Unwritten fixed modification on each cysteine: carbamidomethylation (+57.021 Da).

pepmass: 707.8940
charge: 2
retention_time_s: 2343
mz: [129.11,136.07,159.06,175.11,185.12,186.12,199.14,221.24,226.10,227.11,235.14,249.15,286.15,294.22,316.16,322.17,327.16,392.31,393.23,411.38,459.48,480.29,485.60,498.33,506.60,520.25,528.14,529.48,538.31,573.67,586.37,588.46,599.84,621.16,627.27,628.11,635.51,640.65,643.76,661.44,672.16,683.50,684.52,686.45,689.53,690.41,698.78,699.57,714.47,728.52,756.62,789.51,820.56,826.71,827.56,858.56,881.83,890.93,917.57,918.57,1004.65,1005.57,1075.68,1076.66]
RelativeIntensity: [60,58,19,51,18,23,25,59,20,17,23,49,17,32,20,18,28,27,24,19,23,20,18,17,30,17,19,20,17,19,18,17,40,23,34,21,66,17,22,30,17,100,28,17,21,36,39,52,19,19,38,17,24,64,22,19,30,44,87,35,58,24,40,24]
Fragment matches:
175.11: y1
586.37: y5
683.50: y6
820.56: y7
917.57: y8
459.48: y8 2+
1004.65: y9
1075.68: y10
538.31: y10 2+
411.38: b4
498.33: b5
322.17: b3-H2O
480.29: b5-H2O
714.47: b7-H2O
199.14: a2
698.78: precursor-H2O 2+
684.52: y6 isotope
918.57: y8 isotope
1005.57: y9 isotope
1076.66: y10 isotope
Assignment: EPLASPHPAQLVR
Conf.: 99%
Mods: none
Theoretical neutral mass: 1413.7728 Da
Error: +0.4 ppm
Intensity explained: 35%
Backbone bonds with an ion: 7 of 12
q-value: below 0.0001
Protein: MKIAA0670 protein (Acin1, Q80TU6)
Species: Mus musculus
Residues whose order the peaks leave open: E1-L3, A9-V12

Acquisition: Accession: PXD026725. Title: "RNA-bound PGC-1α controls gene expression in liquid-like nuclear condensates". This one is from Mus musculus. Digestion was done with trypsin. Fragments were measured at unit resolution, so match them within 0.5 m/z.